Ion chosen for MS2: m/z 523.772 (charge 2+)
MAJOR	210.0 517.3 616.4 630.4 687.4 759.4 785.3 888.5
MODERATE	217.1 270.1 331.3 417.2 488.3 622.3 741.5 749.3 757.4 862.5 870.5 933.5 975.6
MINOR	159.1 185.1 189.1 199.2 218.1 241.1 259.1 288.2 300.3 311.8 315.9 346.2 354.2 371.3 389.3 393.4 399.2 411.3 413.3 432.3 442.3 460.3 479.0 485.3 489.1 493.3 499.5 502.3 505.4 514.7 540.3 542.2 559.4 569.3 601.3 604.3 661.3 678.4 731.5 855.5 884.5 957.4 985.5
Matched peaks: 218.1: y2 +AK, 331.3: y3 +L, 460.3: y4 +E, 517.3: y5 +G, 630.4: y6 +I, 315.9: y6(2+), 759.4: y7 +E, 888.5: y8 +E, 975.6: y9 +S, 488.3: y9(2+), 159.1: b2 +AS, 288.2: b3 +E, 417.2: b4 +E, 442.3: y4-18, 741.5: y7-18, 870.5: y8-18, 957.4: y9-18, 270.1: b3-18, 399.2: b4-18, 569.3: b6-18, 389.3: a4, 502.3: a5, 514.7: parent-18(2+)
Call: ASEEIGELAK - confident
Mods: none
Formula: C44H75N11O18
Calculated monoisotopic mass: 1045.5292 Da
Explained intensity: 57%
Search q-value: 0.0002
Observed mass: 1045.529 Da
Stretches of unproven order: A9-K10

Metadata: Sample conditions: run type: fraction series; organism: Candidatus Nanohaloarchaeum antarcticus with Halorubrum lacusprofundi (enrichment co-culture); material: cells (whole cell protein extract); extract: SDS-PAGE gel slice, in-gel trypsin digest; fraction: gel slice 95-175 kDa. Enzyme used for proteolysis: trypsin. The mass spectrometer was Orbitrap Fusion Lumos. MS2 resolution: low (0.5 m/z tolerance).